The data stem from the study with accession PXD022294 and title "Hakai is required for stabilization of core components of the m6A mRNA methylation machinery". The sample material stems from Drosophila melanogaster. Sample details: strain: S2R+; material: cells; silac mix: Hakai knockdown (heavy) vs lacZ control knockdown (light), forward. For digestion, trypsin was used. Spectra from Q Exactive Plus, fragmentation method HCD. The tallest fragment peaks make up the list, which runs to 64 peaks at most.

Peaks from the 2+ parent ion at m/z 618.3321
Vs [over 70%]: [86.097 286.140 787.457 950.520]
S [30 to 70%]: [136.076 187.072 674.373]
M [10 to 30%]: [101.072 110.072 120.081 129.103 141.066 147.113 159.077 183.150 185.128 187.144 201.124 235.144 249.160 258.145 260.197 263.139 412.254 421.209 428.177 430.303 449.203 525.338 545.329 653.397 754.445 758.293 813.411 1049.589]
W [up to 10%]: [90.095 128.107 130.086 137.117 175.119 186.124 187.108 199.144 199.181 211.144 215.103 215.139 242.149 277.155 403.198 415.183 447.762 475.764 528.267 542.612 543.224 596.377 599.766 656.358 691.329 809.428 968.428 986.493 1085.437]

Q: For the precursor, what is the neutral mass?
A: By the relation M = (m/z − 1.00728) × 2, M is 1234.650 Da.

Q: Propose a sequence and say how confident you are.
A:
- ADVYIEDGIIK	99%

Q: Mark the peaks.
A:
mz,ion
86.097,L/I immonium
129.103,y1-H2O
130.086,y1-NH3
136.076,Y immonium
147.113,y1
159.077,a2
187.072,b2
187.108,internal DV-CO
215.103,internal DV
235.144,internal VY-CO
249.160,internal YI-CO
258.145,a3
260.197,y2
263.139,internal VY
277.155,internal YI
286.140,b3
415.183,internal IEDG
421.209,a4
430.303,y4
449.203,b4
475.764,y8++
545.329,y5
656.358,y6-H2O
674.373,y6
691.329,b6
787.457,y7
950.520,y8
1049.589,y9

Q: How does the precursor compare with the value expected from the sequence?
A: The computed m/z is 618.3295; the error is therefore +4.1 ppm.

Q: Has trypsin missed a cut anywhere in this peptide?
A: No.